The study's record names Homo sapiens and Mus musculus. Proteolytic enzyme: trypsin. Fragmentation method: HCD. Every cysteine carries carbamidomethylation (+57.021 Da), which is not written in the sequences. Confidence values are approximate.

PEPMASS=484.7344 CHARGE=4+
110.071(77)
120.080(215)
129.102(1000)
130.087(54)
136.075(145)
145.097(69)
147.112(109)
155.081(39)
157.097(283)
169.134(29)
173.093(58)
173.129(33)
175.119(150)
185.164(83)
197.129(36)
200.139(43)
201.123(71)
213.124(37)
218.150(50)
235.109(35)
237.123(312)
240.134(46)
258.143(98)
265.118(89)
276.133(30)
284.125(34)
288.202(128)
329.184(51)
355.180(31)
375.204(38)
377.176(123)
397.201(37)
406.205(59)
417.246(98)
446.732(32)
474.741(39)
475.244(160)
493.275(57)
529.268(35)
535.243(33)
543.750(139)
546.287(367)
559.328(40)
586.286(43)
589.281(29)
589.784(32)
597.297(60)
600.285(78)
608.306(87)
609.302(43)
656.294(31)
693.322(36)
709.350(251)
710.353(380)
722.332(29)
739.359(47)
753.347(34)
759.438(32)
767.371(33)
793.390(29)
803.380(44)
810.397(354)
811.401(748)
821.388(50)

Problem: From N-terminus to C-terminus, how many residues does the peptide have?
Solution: The peptide is 17 residues long.

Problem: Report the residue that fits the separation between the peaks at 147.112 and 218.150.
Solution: Observed 71.038, residue mass 71.037, matched to alanine (A).

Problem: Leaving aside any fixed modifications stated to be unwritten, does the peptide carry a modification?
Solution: The answer is no.

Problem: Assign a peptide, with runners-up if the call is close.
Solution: ATNIEHHPGELEDFQAK, 99%

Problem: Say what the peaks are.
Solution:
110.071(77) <immonium H>
120.080(215) <immonium F>
129.102(1000) <y1-H2O>
130.087(54) <y1-NH3>
136.075(145) <unknown>
145.097(69) <a2>
147.112(109) <y1>
155.081(39) <b2-H2O>
157.097(283) <unknown>
169.134(29) <unknown>
173.093(58) <b2>
173.129(33) <unknown>
175.119(150) <unknown>
185.164(83) <unknown>
197.129(36) <unknown>
200.139(43) <y2-H2O>
201.123(71) <y2-NH3>
213.124(37) <unknown>
218.150(50) <y2>
235.109(35) <unknown>
237.123(312) <unknown>
240.134(46) <unknown>
258.143(98) <unknown>
265.118(89) <unknown>
276.133(30) <unknown>
284.125(34) <unknown>
288.202(128) <unknown>
329.184(51) <y3-NH3>
355.180(31) <unknown>
375.204(38) <unknown>
377.176(123) <unknown>
397.201(37) <unknown>
406.205(59) <unknown>
417.246(98) <unknown>
446.732(32) <unknown>
474.741(39) <unknown>
475.244(160) <unknown>
493.275(57) <y4>
529.268(35) <b5>
535.243(33) <b10-NH3²⁺>
543.750(139) <b10²⁺>
546.287(367) <unknown>
559.328(40) <unknown>
586.286(43) <unknown>
589.281(29) <unknown>
589.784(32) <unknown>
597.297(60) <unknown>
600.285(78) <b11²⁺>
608.306(87) <y5>
609.302(43) <unknown>
656.294(31) <b12-NH3²⁺>
693.322(36) <unknown>
709.350(251) <unknown>
710.353(380) <unknown>
722.332(29) <b13²⁺>
739.359(47) <unknown>
753.347(34) <unknown>
759.438(32) <unknown>
767.371(33) <unknown>
793.390(29) <unknown>
803.380(44) <b7>
810.397(354) <unknown>
811.401(748) <unknown>
821.388(50) <unknown>

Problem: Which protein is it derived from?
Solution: Myosin phosphatase Rho-interacting protein (Mprip, Q5SWZ5, Mus musculus), residues 1295 to 1311.

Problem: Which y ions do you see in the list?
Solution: y1, y2, y4 and y5.

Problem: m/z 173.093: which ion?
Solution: What appears at m/z 173.093 is b2, namely the first 2 residues (AT), charge 1+.